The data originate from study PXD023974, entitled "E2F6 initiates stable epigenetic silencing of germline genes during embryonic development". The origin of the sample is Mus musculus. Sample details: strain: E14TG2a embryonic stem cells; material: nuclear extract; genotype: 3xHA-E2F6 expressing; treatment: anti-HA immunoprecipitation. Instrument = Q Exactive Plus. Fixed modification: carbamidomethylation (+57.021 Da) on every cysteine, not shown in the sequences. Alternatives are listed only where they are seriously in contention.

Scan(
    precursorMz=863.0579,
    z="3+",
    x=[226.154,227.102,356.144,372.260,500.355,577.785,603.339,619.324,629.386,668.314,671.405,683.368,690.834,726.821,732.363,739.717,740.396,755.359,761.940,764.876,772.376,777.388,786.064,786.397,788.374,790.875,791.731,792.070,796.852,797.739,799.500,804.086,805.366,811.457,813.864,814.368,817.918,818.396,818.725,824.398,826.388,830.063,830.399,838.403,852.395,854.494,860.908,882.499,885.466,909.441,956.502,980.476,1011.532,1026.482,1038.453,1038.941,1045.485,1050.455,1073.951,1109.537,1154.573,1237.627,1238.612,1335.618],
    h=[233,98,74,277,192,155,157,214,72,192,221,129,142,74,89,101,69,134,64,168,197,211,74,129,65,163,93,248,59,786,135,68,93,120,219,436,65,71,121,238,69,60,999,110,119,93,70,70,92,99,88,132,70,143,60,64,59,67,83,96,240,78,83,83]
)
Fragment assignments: 226.154: internal-PK, 227.102: internal-EP, 356.144: internal-EPE, 372.260: y3, 577.785: b11-98^2, 619.324: y12-98^2, 668.314: y12^2, 671.405: y6, 690.834: b13-98^2, 755.359: b14-98^2, 786.397: b7, 790.875: b15-98^2, 811.457: y8-98, 826.388: b16-98^2, 830.399: precursor-98^3, 838.403: y7, 852.395: y16-98^2, 882.499: y9-98, 885.466: b8, 909.441: y8, 956.502: b9, 980.476: y9, 1011.532: y10-98, 1045.485: y19-98^2, 1154.573: b11-98, 1237.627: y12-98, 1238.612: y12-98 iso1, 1335.618: y12
Match: KSSPKEEVAS[Phospho]EPEEAAS[Phospho]PTTPKK
Est. probability: 0.95
Close rivals: none found
Elemental formula: C103H173N27O46P2 | Explained intensity: 47% | Backbone bonds with an ion: 9 of 22 | Order not fixed by the main ion series: K1-E7, S10-E11, P12-E14, P18-T20, P21-K23